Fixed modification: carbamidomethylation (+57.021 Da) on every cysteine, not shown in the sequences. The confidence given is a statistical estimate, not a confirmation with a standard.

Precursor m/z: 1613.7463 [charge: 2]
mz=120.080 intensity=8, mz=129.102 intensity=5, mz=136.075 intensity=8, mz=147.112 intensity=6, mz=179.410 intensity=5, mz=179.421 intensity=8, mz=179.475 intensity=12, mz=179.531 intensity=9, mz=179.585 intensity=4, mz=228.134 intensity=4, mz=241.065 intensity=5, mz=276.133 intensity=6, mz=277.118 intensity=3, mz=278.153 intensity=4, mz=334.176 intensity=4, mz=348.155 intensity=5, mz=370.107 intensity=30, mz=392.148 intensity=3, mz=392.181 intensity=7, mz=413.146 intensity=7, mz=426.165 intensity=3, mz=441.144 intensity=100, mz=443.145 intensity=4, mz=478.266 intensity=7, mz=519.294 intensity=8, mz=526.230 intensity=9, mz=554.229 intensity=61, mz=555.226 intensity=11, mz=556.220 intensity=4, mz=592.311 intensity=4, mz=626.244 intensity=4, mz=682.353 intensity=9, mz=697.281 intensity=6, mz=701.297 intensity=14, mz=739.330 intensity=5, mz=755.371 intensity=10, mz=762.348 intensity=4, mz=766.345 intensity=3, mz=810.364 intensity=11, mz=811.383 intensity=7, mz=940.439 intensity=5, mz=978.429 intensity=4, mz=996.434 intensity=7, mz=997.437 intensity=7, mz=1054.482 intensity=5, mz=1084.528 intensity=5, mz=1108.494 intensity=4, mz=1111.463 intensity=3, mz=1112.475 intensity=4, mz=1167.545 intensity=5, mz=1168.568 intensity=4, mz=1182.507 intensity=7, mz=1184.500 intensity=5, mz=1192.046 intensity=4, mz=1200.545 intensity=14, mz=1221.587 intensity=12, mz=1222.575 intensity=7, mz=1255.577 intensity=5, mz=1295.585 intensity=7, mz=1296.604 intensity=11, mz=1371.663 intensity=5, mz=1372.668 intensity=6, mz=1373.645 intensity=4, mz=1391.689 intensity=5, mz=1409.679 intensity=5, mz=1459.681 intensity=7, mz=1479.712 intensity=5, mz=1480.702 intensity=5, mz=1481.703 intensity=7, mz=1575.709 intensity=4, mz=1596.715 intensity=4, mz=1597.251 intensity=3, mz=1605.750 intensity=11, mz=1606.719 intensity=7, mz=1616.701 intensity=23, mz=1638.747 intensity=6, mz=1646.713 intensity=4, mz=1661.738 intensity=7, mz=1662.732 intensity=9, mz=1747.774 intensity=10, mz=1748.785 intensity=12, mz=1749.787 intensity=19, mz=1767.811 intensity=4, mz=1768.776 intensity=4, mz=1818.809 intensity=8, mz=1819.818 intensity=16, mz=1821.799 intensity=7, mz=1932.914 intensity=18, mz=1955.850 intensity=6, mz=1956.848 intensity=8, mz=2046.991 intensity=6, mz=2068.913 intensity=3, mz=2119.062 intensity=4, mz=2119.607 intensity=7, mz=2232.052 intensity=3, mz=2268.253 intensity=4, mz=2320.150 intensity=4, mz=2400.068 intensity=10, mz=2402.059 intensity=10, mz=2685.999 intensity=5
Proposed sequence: IYDFEAAWDAILASSDSGFLNEEYCIVK [99%]
Modifications: only the fixed ones | Molecular formula: C147H212N32O48S | Monoisotopic mass: 3225.4852 Da | Mass error: -2.2 ppm | Share of listed intensity explained: 29% | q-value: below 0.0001 | Observed mass: 3225.478 Da | Order not shown by the fragments: I1-D3, F4-A6, S14-D16, G18-F19, C25-V27
Fragment ions: imm. F (120.080), y1-H2O (129.102), imm. Y (136.075), y1 (147.112), b3 (392.181), y4 (519.294), y5 (682.353), b6 (739.330), b7 (810.364), y6 (811.383), y7 (940.439), b8-H2O (978.429), b8 (996.434), b8 13C (997.437), y8 (1054.482), b9 (1111.463), b9 13C (1112.475), y9 (1167.545), b10 (1182.507), y21-NH3^2 (1200.545), b11 (1295.585), y10-H2O (1296.604), y11 (1371.663), y11 13C (1372.668), b13 (1479.712), y15 (1747.774), y15 13C (1748.785), y15 13C2 (1749.787), b16 (1768.776), y16 (1818.809), y16 13C (1819.818), y21-NH3 (2400.068)

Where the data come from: Origin (species): Bombyx mori. Enzyme used for proteolysis: trypsin. Fragmentation by HCD; spectra measured on Q Exactive HF.